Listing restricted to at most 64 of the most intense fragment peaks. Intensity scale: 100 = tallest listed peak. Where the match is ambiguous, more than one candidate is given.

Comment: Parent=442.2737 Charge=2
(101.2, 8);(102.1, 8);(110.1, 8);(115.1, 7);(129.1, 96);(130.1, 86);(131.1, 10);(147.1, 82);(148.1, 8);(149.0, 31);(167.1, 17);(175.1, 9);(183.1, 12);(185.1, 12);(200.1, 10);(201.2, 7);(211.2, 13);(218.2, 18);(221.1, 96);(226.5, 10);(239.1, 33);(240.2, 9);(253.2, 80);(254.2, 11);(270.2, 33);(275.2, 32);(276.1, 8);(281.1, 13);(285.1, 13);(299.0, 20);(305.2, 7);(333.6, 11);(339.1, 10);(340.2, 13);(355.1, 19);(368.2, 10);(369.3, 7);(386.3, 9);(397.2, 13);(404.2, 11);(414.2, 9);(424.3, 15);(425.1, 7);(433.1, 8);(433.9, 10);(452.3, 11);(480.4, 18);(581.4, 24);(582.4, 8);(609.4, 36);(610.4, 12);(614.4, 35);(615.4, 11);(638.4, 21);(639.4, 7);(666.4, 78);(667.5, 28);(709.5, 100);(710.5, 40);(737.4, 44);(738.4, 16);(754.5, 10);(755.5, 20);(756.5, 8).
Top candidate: IRPLEGAK
P(correct): 0.99
Calculated mass: 882.5287 Da
Share of listed intensity explained: 47%
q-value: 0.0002
Residues the ladder does not order: I1-R2, P3-L4
Ion assignments: 147.1 = y1; 218.2 = y2; 275.2 = y3; 404.2 = y4; 614.4 = y6; 270.2 = b2; 480.4 = b4; 609.4 = b5; 305.2 = b5²⁺; 666.4 = b6; 737.4 = b7; 129.1 = y1-H2O; 253.2 = b2-NH3; 452.3 = a4; 581.4 = a5; 638.4 = a6; 610.4 = b5 M+1; 615.4 = y6 M+1; 667.5 = b6 M+1; 738.4 = b7 M+1

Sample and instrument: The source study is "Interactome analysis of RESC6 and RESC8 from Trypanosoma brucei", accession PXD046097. The sample derives from Trypanosoma brucei. The peptides result from digestion with trypsin. Acquisition details: instrument Orbitrap Fusion Lumos, fragmentation HCD. Fragments were measured at unit resolution, so match them within 0.5 m/z.